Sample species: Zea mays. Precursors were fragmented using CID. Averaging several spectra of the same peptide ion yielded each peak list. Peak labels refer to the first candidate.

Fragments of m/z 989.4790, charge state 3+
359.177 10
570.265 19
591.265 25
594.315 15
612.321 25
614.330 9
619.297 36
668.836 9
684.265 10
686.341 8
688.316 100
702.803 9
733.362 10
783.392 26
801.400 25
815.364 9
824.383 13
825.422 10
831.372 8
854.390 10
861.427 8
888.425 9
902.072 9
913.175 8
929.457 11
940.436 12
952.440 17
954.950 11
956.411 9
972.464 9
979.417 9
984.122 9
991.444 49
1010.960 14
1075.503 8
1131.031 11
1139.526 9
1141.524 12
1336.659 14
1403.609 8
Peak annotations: y(8)+ at 688.316; y(9)-H2O+ at 783.392; y(9)+ at 801.400; y(7)+ at 591.265; b(7)+ at 612.321; b(7)-H2O+ at 594.315; b(15)+ at 1336.659; y(12)-H2O+ at 1141.524; y(10)+ at 929.457; y(14)+ at 1403.609
Possible sequences:
#1 VTTGGPVPDGADAVVQVEDTEQLPGGADGSK: 0.90
Modifications: none | Calculated monoisotopic mass: 2965.4153 Da | Explained intensity: 41% | Order not fixed by the main ion series: V1-V7, P8-V15, Q16-V17, E18-E21, G25-K31